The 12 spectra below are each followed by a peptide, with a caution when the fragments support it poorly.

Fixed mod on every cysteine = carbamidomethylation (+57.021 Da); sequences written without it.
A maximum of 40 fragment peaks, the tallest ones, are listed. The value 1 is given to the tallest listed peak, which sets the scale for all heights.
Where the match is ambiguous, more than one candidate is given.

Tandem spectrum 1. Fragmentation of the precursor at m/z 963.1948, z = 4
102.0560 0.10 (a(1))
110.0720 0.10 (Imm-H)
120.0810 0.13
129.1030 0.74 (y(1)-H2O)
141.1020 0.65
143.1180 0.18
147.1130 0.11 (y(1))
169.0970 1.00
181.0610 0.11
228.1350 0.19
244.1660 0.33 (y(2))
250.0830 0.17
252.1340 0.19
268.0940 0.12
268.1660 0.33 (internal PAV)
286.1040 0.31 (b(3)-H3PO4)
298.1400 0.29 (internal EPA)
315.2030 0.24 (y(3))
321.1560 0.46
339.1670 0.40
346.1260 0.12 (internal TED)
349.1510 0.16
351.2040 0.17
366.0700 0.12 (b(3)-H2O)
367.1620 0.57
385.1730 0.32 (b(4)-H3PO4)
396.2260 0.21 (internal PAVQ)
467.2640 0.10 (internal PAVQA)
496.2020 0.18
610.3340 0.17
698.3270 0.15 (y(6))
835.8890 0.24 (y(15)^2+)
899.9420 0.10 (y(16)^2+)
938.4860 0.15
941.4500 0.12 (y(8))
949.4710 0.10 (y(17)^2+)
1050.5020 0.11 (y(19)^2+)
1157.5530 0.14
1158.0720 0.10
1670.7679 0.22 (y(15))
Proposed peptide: ESS[Phospho]VEPAVQATEDLTISDVKPSTEVTDKDMHDAPK
Confidence: tentative, 55%
Other candidates: ES[Phospho]SVEPAVQATEDLTISDVKPSTEVTDKDMHDAPK (doubtful, 30%); anything else (doubtful, 15%)
Same sequence; the site is what is uncertain.

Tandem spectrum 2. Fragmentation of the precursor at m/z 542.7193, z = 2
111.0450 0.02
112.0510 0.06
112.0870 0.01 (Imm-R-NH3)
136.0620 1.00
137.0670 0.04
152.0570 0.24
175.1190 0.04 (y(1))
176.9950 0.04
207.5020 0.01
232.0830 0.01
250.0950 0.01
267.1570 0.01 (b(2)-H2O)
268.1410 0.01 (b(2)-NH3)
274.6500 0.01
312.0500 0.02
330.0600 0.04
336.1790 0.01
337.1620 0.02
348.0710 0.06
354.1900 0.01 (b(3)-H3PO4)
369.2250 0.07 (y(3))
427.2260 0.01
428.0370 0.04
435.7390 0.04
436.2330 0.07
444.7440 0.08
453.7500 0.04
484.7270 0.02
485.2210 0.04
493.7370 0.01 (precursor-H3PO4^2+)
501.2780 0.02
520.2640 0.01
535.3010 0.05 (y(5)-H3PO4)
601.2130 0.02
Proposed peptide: QRS[Phospho]PS[Phospho]PPR
Confidence: fairly confident, 90%
Other candidates: n/a

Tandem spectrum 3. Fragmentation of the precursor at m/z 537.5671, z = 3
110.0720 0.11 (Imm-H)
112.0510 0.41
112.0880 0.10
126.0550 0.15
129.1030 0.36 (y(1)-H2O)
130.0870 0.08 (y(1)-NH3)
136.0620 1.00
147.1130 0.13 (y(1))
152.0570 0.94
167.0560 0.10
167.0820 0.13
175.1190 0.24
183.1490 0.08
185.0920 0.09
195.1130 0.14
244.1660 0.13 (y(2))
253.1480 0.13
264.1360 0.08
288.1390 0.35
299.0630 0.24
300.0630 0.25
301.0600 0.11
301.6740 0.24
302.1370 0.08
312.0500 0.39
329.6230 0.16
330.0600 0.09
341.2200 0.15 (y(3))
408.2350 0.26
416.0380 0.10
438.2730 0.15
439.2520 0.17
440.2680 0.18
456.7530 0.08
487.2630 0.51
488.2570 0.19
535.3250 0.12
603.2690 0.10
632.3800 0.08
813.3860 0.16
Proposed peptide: TSNNHTGEFTT[Phospho]PPK
Confidence: doubtful, 25%
Other candidates: TS[Phospho]NNHTGEFTTPPK (doubtful, 10%); TSNNHTGEFT[Phospho]TPPK (doubtful, 10%); TSNNHT[Phospho]GEFTTPPK (doubtful, 10%); anything else (tentative, 45%)
Same sequence; the site is what is uncertain.

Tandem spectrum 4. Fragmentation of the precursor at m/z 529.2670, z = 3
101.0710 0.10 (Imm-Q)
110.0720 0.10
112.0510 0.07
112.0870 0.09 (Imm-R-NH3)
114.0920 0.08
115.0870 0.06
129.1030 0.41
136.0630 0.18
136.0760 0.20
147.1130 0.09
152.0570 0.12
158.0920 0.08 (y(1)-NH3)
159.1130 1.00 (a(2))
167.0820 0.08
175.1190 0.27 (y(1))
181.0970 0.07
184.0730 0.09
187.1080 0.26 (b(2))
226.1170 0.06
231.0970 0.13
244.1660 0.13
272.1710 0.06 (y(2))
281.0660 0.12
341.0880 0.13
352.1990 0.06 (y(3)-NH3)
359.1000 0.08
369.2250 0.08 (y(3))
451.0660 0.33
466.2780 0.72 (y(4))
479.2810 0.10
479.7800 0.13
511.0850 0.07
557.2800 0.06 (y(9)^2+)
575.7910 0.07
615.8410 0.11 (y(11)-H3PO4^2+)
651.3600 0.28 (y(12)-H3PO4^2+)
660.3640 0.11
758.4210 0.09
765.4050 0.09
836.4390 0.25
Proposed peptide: SVASQNRPVT[Phospho]PPPR
Confidence: fairly confident, 90%
Other candidates: SVAS[Phospho]QNRPVTPPPR (doubtful, 10%)
Same sequence; the site is what is uncertain.

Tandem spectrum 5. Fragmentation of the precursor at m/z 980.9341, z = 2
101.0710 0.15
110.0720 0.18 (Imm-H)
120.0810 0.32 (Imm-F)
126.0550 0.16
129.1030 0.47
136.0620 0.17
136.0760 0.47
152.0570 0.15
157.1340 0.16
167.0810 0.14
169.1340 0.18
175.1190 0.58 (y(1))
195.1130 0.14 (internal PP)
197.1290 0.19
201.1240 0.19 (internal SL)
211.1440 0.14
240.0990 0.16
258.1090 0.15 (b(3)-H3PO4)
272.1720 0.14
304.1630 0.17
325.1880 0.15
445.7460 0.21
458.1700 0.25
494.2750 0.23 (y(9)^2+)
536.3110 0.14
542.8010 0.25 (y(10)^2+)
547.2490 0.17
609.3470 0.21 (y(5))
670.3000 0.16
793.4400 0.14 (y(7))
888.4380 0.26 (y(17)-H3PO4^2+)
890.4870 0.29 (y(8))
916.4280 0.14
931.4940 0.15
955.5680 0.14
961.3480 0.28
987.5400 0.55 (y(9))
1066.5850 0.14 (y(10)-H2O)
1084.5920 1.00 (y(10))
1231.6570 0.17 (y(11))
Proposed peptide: SST[Phospho]MGADFPPPPSPHSLR
Confidence: tentative, 45%
Other candidates: SS[Phospho]TMGADFPPPPSPHSLR (doubtful, 30%); S[Phospho]STMGADFPPPPSPHSLR (doubtful, 25%)
Same sequence; the site is what is uncertain.

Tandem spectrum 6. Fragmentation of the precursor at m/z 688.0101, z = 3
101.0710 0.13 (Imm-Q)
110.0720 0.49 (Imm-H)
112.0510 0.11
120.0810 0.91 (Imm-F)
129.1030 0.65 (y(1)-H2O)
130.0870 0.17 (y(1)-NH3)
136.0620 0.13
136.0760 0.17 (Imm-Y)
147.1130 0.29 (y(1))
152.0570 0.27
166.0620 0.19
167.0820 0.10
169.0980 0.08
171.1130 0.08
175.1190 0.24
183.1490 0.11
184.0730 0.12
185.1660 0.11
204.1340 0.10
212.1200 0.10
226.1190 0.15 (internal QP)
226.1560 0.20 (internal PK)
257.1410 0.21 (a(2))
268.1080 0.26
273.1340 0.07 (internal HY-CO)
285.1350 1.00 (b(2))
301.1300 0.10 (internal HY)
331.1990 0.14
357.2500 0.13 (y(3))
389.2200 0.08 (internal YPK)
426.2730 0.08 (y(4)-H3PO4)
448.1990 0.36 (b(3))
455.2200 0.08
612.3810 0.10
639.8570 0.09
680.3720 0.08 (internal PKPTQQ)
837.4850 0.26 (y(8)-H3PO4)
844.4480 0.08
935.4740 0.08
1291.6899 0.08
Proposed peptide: FHYPKPTQQPQSVS[Phospho]PLK
Confidence: fairly confident, 90%
Other candidates: FHYPKPTQQPQS[Phospho]VSPLK (doubtful, 10%)
Same sequence; the site is what is uncertain.

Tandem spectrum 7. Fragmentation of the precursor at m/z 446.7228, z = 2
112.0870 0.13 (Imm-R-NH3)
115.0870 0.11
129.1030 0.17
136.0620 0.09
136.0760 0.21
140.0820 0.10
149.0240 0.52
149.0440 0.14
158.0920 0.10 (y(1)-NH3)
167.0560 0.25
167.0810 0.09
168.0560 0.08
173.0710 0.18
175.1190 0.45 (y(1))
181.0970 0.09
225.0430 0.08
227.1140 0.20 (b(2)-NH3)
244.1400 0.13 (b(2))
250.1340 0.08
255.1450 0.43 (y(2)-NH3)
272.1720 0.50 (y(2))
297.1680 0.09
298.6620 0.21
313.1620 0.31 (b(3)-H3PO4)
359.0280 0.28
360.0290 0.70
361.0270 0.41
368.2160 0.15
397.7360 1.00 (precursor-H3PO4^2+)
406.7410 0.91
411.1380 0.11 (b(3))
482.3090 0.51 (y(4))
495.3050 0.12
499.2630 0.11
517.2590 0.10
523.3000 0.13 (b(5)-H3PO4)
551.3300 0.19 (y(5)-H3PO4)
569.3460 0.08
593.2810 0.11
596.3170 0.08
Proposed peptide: SRS[Phospho]PLPR
Confidence: confident, 99%
Other candidates: n/a

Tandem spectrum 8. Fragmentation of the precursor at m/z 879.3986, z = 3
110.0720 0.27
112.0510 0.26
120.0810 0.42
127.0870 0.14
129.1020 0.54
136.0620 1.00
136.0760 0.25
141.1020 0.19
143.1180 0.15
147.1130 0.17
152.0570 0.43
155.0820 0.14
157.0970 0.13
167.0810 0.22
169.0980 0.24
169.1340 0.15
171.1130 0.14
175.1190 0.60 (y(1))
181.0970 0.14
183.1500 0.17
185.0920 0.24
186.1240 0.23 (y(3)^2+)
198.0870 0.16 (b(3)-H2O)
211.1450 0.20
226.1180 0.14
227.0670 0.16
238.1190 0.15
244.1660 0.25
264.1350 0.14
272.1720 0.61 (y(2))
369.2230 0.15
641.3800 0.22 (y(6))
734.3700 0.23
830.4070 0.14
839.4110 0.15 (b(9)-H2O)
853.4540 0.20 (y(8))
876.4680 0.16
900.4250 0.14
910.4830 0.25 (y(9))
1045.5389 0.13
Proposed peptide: GGTNPLSMVS[Phospho]PSASSATTGPDAQAVPR
Confidence: doubtful, 10%
Other candidates: GGTNPLS[Phospho]MVSPSASSATTGPDAQAVPR (doubtful, 10%); GGTNPLSMVSPSASSAT[Phospho]TGPDAQAVPR (doubtful, 10%); GGTNPLSMVSPSASSATT[Phospho]GPDAQAVPR (doubtful, 10%); anything else (tentative, 60%)
Same sequence; the site is what is uncertain.

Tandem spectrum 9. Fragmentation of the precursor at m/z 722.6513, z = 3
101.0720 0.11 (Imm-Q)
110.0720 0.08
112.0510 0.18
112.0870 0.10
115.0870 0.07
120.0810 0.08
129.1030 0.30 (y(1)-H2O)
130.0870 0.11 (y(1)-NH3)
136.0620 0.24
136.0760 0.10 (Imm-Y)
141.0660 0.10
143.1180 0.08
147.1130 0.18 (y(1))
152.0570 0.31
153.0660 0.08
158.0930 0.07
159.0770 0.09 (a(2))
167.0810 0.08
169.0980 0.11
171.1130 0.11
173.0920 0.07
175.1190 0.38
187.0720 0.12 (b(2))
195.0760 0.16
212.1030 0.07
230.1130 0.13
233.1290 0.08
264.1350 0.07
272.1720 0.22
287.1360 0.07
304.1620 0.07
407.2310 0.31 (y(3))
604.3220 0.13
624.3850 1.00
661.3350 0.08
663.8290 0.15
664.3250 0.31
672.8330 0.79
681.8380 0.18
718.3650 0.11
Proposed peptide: ADTQVVS[Phospho]PKKS[Phospho]LDDDPYK
Confidence: tentative, 45%
Other candidates: ADT[Phospho]QVVS[Phospho]PKKSLDDDPYK (doubtful, 5%); ADT[Phospho]QVVSPKKS[Phospho]LDDDPYK (doubtful, 5%); anything else (tentative, 45%)
Same sequence; the site is what is uncertain.

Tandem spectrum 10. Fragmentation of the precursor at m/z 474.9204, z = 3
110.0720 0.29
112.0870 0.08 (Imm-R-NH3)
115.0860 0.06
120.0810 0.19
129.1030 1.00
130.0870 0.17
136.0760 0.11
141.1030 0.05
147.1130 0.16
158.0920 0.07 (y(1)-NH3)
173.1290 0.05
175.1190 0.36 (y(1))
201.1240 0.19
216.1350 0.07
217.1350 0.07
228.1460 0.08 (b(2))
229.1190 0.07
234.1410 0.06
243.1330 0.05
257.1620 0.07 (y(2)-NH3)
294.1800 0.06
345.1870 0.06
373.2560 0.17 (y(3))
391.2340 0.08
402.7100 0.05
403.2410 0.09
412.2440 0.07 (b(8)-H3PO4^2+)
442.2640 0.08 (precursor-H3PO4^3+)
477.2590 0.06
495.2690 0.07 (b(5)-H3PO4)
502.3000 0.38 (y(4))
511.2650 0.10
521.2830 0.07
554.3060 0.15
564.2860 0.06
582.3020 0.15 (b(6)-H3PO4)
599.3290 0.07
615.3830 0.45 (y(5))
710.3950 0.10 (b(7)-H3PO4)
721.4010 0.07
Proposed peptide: RAPS[Phospho]TSKLEVVR
Confidence: tentative, 40%
Other candidates: RAPST[Phospho]SKLEVVR (doubtful, 30%); RAPSTS[Phospho]KLEVVR (doubtful, 25%)
Same sequence; the site is what is uncertain.

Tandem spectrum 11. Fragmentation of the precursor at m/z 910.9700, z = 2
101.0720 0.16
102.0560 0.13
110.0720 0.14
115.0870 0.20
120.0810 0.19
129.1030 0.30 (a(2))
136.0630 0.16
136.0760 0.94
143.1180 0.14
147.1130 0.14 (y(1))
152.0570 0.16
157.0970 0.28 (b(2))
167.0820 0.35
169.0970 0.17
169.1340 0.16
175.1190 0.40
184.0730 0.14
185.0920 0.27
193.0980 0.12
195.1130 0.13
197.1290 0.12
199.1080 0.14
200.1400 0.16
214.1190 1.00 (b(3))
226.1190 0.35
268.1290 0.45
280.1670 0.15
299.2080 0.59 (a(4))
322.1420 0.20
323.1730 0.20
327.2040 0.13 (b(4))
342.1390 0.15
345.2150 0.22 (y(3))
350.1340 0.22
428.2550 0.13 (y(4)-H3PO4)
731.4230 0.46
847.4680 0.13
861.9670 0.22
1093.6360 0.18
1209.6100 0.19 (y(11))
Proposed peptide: VGGLPSTPSAITLTT[Phospho]PTK
Confidence: leaning, 80%
Other candidates: anything else (doubtful, 20%)

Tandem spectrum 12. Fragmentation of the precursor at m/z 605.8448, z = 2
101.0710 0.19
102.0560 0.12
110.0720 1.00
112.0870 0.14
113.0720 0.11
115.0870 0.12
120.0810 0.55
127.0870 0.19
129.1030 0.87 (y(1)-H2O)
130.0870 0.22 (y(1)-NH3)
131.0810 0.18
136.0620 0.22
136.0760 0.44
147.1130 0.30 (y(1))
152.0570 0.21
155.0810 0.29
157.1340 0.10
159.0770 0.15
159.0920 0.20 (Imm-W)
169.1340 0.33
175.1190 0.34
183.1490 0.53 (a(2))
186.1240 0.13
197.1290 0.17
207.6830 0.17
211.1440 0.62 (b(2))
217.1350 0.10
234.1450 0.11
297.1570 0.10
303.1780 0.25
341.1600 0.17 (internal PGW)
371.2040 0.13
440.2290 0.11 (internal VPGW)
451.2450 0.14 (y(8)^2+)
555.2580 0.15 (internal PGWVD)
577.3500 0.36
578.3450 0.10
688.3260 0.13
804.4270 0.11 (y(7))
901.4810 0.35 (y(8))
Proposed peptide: LPVPGWVDTVK
Confidence: fairly confident, 90%
Other candidates: n/a

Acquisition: The biological material was derived from Neurospora crassa. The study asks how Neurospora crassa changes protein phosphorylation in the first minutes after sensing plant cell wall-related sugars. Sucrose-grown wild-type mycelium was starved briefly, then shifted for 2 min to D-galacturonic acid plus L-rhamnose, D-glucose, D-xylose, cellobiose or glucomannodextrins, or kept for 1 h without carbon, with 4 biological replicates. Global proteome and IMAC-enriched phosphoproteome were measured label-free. Proteins were proteolysed with trypsin. MS used: Q Exactive.